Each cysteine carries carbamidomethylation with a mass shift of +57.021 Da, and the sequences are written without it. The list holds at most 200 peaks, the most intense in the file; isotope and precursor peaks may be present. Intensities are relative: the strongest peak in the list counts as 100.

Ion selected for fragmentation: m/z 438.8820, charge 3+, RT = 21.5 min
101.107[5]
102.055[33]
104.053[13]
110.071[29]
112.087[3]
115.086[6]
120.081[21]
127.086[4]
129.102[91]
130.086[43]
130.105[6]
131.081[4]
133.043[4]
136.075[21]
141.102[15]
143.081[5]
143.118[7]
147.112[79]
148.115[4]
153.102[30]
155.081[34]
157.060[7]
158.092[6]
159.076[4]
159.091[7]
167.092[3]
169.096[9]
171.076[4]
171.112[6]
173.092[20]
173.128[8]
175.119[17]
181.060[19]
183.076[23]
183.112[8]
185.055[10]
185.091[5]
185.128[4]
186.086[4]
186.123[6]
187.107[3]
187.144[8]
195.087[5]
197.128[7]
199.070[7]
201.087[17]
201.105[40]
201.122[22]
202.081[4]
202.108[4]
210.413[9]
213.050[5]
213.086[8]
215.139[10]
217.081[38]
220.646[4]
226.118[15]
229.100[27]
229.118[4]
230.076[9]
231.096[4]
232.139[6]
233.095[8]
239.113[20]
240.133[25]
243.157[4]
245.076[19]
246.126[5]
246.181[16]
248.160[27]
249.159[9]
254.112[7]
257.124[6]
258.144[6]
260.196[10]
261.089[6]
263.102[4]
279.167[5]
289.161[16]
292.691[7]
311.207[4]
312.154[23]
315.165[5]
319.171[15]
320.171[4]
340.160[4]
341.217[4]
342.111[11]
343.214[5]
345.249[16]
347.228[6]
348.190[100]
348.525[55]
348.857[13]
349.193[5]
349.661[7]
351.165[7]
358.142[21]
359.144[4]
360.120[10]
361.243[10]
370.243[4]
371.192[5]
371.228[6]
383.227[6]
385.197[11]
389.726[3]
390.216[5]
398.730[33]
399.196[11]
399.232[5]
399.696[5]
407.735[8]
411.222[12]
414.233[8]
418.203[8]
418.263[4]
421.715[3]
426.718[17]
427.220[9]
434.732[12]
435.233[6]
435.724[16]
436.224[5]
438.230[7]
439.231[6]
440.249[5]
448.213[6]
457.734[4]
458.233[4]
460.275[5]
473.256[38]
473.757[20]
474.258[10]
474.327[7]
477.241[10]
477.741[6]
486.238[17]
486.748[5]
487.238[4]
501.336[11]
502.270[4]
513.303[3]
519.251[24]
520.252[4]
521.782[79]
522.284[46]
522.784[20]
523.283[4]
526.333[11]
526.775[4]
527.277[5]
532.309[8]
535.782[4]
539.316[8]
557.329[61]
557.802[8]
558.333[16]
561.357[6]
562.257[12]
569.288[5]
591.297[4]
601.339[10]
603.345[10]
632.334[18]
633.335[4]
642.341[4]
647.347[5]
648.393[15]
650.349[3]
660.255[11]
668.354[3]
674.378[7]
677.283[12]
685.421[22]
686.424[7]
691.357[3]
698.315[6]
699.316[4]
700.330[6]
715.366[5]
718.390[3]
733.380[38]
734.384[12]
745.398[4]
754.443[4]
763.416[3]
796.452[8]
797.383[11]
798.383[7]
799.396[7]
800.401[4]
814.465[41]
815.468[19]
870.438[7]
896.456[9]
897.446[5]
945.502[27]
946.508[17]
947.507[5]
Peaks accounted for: immonium E at 102.055 | immonium H at 110.071 | immonium R-NH3 at 112.087 | y1-NH3 at 158.092 | y1 at 175.119 | a2 at 217.081 | b2 at 245.076 | y2 at 289.161 | y3 at 418.203 | y7-H2O^2 at 426.718 | y7-H2O^2+i at 427.220 | y7^2 at 435.724 | y7^2+i at 436.224 | y8-H2O^2 at 477.241 | y8-H2O^2+i at 477.741 | y4 at 519.251 | y4+i at 520.252 | y9-H2O^2 at 526.775 | y9-H2O^2+i at 527.277 | y9^2 at 535.782 | y10-H2O^2 at 591.297 | y5 at 632.334 | y5+i at 633.335 | y6-H2O at 715.366 | y6 at 733.380 | y6+i at 734.384 | y7 at 870.438
Shortlist:
1. DEVTHTLTENR 90%
Chemical formula: C53H87N17O22; Mass error: +2.3 ppm; Share of listed intensity explained: 14%; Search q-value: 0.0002; Measured neutral mass: 1313.624 Da; Order taken from the database: D1-E2, V3-T4
Probable co-eluting peptide: EAAPMEKPDVVK, 3+, precursor 438.56. Ions: y1 at 147.112 | b2 at 201.087 | y2 at 246.181 | y3 at 345.249 | y4 at 460.275 | y5 at 557.329 | y6 at 685.421 | y7 at 814.465 | y8 at 945.502

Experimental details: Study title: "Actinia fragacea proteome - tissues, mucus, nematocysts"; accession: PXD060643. The origin of the sample is Actinia fragacea. The sample: material: nematocysts; extract: SDT buffer protein extract, trypsin digest. Protease used: trypsin. What were the spectra measured on? Q Exactive HF.